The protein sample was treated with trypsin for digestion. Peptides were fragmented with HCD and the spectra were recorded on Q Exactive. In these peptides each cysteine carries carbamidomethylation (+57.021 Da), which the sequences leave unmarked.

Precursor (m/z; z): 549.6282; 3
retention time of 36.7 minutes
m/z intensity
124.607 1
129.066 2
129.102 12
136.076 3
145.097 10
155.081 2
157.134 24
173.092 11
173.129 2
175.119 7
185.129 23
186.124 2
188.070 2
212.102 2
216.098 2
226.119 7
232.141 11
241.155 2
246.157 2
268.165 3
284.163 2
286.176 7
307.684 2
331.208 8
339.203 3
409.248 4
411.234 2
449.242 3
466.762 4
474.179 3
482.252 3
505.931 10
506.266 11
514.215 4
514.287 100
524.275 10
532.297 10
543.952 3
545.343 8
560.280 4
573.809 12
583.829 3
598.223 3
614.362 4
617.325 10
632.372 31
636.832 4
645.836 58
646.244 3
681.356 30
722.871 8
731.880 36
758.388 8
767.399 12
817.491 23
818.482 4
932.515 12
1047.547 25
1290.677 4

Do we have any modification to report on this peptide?
No, there is none to report.

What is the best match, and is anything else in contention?
#1 LATAGSVDDGKSTLVGR, probability 0.99

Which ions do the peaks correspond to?
129.07: int AG, 145.10: int AT-CO, 155.08: int AT-H2O, 157.13: a2+, 173.09: int AT, 175.12: y1+, 185.13: b2+, 186.12: int GK, 216.10: int AGS, 232.14: y2+, 268.17: b3-H2O+, 286.18: b3+, 307.68: y6-H2O++, 331.21: y3+, 339.20: b4-H2O+, 409.25: y8++, 466.76: y9++, 524.28: y10++, 543.95: precursor-NH3+++, 545.34: y5+, 573.81: y11++, 614.36: y6-H2O+, 617.33: y12++, 632.37: y6+, 636.83: y13-H2O++, 645.84: y13++, 681.36: y14++, 722.87: y15-H2O++, 731.88: y15++, 758.39: y16-H2O++, 767.40: y16++, 817.49: y8+, 932.52: y9+, 1047.55: y10+, 1290.68: y13+